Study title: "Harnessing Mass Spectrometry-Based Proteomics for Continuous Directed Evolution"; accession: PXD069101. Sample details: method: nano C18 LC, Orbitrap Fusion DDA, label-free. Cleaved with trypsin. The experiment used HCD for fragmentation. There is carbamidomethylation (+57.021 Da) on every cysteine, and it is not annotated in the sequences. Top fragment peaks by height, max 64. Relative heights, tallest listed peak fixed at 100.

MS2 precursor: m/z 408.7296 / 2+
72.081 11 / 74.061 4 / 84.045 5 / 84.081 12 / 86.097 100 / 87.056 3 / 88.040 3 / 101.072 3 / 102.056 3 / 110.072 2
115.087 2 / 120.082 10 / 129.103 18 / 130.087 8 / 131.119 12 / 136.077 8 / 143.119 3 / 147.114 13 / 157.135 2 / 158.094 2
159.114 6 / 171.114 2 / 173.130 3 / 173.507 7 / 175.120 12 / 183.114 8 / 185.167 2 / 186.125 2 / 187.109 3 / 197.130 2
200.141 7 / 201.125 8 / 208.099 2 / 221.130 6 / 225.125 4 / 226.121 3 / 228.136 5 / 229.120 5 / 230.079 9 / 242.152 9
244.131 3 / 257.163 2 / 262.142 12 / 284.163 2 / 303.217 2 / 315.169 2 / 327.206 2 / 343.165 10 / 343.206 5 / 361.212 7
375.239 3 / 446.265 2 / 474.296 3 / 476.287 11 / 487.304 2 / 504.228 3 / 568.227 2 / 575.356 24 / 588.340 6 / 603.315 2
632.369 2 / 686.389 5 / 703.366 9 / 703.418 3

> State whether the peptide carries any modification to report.
No, none.

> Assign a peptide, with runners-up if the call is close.
LDNLVDK (0.99)

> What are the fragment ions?
72.08 is imm V, 84.08 is imm K-NH3, 86.10 is imm L/I, 87.06 is imm N, 88.04 is imm D, 129.10 is y1-H2O, 130.09 is y1-NH3, 147.11 is y1, 200.14 is internal-NL-CO, 201.13 is a2, 228.14 is internal-NL, 229.12 is b2, 230.08 is internal-DN, 244.13 is y2-H2O, 262.14 is y2, 315.17 is a3, 327.21 is internal-NLV, 343.17 is b3, 361.21 is y3, 474.30 is y4, 588.34 is y5, 703.37 is y6

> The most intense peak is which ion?
The ion imm L/I gives the peak at m/z 86.097; it corresponds to the immonium ion of leucine or isoleucine.

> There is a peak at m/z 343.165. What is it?
m/z 343.165 is assigned as b3, that is, the first 3 residues (LDN), charge 1+.